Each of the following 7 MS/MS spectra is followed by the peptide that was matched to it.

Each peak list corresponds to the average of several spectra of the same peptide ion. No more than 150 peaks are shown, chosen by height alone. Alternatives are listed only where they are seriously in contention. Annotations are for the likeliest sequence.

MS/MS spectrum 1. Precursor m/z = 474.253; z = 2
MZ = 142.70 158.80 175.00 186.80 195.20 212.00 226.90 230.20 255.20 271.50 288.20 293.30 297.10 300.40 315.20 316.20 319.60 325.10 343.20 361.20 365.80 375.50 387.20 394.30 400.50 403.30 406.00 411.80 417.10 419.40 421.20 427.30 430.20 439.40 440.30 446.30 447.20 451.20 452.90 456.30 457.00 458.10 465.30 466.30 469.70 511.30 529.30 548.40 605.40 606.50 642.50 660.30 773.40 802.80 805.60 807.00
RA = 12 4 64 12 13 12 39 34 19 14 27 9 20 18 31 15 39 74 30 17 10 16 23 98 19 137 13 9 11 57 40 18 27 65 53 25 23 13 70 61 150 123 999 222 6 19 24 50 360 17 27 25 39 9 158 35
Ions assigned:
y1	175.00
b3	230.20
y2	288.20
b4	343.20
y7-H2O++	394.30
y7++	403.30
y3	419.40
precursor-H2O++	465.30
b6	529.30
y4	548.40
y5	605.40
y5 isotope	606.50
b7-H2O	642.50
b7	660.30
b8	773.40
y7	805.60
Suggested sequence: AASLGEMLR
ID confidence: 99%

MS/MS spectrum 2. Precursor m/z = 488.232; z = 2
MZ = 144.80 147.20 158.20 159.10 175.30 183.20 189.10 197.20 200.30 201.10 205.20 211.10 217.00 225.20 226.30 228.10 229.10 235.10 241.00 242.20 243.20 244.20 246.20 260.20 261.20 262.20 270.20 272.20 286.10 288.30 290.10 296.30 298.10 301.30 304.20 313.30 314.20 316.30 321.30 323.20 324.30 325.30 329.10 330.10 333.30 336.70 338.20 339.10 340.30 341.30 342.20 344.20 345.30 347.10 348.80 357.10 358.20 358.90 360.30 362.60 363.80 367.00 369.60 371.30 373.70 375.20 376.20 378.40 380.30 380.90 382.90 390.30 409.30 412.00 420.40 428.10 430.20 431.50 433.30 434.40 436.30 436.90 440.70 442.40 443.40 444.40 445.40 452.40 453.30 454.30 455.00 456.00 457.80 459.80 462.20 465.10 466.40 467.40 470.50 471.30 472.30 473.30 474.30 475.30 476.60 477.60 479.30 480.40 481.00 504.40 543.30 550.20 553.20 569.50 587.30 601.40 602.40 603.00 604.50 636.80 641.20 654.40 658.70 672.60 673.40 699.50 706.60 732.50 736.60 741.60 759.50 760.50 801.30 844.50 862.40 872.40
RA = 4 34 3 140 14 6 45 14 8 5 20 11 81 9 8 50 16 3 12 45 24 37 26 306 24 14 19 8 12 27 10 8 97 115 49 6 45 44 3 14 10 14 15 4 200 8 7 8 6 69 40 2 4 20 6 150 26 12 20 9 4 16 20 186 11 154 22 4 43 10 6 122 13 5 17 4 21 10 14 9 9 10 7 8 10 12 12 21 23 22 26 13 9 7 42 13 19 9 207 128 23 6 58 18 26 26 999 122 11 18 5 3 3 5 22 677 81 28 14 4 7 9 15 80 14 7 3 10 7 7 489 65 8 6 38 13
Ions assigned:
a2	189.10
b2	217.00
y5++	301.30
b4-H2O	357.10
b4-H2O isotope	358.20
y7-H2O++	371.30
b4	375.20
b4 isotope	376.20
y7++	380.30
precursor-H2O++	479.30
y5	601.40
y5 isotope	602.40
y6 or b7	672.60
y7	759.50
y7 isotope	760.50
y8	862.40
Suggested sequence: LCSAPAEER
ID confidence: 99%

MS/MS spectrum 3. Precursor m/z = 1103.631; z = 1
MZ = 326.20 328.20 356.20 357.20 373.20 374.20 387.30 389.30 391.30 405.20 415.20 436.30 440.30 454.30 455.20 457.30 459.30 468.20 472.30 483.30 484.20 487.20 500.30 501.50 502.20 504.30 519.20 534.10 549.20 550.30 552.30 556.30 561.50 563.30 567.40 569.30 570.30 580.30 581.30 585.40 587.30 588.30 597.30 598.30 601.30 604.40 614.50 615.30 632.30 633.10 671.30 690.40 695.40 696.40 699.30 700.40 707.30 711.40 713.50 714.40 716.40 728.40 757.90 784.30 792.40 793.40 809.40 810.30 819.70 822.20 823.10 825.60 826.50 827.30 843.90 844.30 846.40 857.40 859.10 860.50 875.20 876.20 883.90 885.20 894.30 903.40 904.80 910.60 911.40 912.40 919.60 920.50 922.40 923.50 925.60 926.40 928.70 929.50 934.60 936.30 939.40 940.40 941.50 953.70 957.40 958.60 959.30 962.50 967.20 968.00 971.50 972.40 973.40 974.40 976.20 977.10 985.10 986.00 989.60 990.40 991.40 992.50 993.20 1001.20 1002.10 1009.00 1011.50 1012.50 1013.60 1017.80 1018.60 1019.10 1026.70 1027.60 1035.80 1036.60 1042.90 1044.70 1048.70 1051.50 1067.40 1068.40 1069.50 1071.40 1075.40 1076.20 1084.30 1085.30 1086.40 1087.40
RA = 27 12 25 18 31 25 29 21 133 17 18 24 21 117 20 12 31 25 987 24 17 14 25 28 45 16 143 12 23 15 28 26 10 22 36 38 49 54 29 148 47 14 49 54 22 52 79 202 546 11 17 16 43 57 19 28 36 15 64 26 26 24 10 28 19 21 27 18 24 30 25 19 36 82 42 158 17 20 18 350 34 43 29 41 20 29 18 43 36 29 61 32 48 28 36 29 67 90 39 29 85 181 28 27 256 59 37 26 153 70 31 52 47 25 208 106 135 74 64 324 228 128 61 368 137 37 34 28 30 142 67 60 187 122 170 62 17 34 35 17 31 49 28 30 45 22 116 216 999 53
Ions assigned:
y3	391.30
b5-H2O	454.30
b5-H2O isotope	455.20
b5	472.30
y4	519.20
b6	585.40
y5-NH3	615.30
y5	632.30
a9	929.50
b9-H2O	939.40
b9	957.40
b9 isotope	958.60
y9	990.40
y9 isotope	991.40
Suggested sequence: LATSVLKDEK
ID confidence: 99%

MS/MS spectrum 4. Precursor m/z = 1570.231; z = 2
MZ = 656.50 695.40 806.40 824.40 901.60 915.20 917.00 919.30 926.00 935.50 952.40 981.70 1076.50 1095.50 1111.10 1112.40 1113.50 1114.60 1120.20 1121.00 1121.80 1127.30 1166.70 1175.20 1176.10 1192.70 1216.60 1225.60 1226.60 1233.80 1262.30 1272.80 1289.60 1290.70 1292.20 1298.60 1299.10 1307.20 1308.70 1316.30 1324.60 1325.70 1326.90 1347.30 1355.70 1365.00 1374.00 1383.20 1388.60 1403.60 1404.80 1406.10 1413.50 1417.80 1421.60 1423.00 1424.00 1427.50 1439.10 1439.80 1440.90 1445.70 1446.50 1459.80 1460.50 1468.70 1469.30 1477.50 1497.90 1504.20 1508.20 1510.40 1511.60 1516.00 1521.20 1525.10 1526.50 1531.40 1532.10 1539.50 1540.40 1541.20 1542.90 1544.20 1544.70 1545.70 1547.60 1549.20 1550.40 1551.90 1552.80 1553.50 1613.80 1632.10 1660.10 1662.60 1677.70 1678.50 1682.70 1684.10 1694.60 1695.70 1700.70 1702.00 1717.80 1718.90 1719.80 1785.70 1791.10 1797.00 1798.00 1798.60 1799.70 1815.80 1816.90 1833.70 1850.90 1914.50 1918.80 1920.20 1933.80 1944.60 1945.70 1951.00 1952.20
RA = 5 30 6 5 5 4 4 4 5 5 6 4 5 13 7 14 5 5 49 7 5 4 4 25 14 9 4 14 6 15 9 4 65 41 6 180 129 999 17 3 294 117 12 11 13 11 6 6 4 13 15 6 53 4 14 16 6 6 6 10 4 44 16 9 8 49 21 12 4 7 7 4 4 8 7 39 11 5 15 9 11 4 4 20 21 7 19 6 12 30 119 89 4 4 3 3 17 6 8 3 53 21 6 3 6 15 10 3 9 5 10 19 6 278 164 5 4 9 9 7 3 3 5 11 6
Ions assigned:
y5	695.40
y18++	1120.20
y19-H2O++	1175.20
b11	1289.60
b11 isotope	1290.70
y21-H2O++ or y21-NH3++	1298.60
y21++	1307.20
y10	1324.60
y10 isotope	1325.70
b12	1445.70
b12 isotope	1446.50
y14	1694.60
y14 isotope	1695.70
b16	1815.80
b16 isotope	1816.90
Suggested sequence: VSQPDFVQPYQRPASDVIC(cam)QEYQDNR
ID confidence: 99%

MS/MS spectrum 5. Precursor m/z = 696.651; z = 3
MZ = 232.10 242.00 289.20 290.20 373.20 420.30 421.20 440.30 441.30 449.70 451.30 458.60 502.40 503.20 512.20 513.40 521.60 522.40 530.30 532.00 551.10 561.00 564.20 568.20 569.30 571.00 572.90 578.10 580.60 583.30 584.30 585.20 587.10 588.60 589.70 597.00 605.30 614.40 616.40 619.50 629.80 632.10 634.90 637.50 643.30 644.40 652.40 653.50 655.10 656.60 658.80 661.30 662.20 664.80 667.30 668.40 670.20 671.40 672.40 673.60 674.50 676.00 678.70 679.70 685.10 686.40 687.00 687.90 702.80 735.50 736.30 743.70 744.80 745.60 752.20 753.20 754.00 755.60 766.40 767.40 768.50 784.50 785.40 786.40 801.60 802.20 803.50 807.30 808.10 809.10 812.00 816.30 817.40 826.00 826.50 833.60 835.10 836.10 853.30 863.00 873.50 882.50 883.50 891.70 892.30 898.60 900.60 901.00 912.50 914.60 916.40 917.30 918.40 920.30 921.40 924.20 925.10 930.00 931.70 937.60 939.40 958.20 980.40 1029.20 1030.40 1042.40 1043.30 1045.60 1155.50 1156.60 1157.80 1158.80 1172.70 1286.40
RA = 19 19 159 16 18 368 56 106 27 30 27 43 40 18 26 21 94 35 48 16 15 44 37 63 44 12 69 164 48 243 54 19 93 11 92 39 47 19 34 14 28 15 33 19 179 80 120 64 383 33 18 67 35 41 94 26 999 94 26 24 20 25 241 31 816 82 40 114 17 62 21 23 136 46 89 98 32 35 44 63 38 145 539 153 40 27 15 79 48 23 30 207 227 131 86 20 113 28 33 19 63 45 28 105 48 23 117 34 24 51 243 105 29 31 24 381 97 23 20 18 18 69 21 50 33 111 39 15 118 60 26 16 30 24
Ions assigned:
y3	289.20
y4	420.30
y4 isotope	421.20
b4-H2O	440.30
b9++	530.30
y5	583.30
y5 isotope	584.30
b10++	587.10
b11++ or y6-H2O	652.40
y6	670.20
y13++	752.20
b13++	753.20
y7	785.40
y7 isotope	786.40
y14++	816.30
b14-H2O++	826.00
b14++	835.10
y15++	873.50
b15++	900.60
b8-H2O	912.50
y8	916.40
y8 isotope	917.30
y16++	924.20
b10	1172.70
Suggested sequence: QITDQSEKELMDSYMGGR
ID confidence: 99%

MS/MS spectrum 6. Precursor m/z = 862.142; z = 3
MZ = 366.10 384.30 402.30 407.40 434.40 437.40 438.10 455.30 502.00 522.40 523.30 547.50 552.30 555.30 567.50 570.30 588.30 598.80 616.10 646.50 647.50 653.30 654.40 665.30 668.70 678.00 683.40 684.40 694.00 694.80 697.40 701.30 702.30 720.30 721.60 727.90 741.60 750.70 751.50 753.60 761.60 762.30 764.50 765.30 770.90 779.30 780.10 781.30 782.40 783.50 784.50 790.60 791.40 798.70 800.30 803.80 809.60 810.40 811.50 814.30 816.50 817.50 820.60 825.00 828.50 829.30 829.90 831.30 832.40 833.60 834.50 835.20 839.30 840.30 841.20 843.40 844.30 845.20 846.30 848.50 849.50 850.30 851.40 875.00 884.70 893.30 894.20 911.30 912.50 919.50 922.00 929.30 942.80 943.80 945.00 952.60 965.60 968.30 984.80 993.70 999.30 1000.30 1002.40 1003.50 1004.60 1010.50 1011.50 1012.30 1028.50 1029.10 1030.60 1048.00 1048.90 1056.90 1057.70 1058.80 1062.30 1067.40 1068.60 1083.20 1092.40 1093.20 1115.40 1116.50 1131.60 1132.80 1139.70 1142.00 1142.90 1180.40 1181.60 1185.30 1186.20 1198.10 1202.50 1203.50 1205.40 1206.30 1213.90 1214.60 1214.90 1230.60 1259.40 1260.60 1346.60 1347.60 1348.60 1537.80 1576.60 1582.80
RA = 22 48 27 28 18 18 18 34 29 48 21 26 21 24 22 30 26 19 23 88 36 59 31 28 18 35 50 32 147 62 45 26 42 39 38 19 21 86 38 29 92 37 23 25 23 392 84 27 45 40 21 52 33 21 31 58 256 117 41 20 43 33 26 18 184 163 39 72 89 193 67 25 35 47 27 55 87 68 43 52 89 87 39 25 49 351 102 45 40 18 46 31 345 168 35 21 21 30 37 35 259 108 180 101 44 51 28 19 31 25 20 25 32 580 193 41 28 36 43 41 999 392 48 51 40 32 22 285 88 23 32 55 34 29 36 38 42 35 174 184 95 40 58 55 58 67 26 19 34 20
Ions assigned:
b5	402.30
b7	588.30
y5	646.50
y5 isotope	647.50
y12++	694.00
b8	701.30
y13++	750.70
y6 or y21+++	761.60
y14++	779.30
y23+++	809.60
y15++	828.50
y7	832.40
y16++	893.30
y17++	942.80
y18++	999.30
y9	1002.40
y9 isotope	1003.50
b11	1028.50
y19++	1056.90
y20++	1092.40
y10	1131.60
y21++ or b23++	1142.00
y23++	1213.90
y11	1230.60
b16	1582.80
Suggested sequence: SAGSVADLVEVGIRVEGLADVIMKR
ID confidence: 99%

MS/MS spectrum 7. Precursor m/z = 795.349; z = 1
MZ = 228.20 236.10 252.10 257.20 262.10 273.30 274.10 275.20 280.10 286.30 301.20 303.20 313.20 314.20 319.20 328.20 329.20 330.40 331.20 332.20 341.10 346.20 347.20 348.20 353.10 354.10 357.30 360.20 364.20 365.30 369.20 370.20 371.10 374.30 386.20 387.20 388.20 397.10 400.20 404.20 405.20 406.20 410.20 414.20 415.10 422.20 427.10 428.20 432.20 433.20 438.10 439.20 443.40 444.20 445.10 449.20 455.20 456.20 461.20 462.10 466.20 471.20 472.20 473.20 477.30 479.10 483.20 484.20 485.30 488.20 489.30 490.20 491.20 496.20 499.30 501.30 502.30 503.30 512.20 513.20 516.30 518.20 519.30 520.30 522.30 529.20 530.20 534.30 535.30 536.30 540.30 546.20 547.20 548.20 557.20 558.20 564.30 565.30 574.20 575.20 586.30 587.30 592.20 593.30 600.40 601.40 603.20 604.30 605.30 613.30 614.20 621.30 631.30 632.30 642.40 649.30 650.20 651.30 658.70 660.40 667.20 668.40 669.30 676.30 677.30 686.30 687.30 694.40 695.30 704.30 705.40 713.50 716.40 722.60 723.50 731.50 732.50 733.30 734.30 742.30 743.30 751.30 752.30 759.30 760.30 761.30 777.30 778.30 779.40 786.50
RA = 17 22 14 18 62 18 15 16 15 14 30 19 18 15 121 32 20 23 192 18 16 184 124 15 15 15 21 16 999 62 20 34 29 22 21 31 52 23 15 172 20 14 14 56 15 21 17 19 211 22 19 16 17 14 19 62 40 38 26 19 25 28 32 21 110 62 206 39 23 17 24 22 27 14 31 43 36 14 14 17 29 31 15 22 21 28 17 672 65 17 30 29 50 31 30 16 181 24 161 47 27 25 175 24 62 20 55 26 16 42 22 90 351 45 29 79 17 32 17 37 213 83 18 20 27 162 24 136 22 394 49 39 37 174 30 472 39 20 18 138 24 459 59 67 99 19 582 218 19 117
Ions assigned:
b3	319.20
y3-H2O	346.20
y3	364.20
y3 isotope	365.30
a4	404.20
b4	432.20
b4 isotope	433.20
y4	477.30
y5	534.30
y5 isotope	535.30
a5	564.30
b5-H2O	574.20
b5-H2O isotope	575.20
b5	592.20
b5 isotope	593.30
a6	621.30
b6-H2O	631.30
b6-H2O isotope	632.30
y6	694.40
y6 isotope	695.30
precursor-H2O	777.30
Suggested sequence: TC(cam)GIC(cam)GK
ID confidence: 99%

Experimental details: Sample species: Gallus gallus. Fragmentation used: CID. Fragment masses are of low resolution, good to about 0.5 m/z.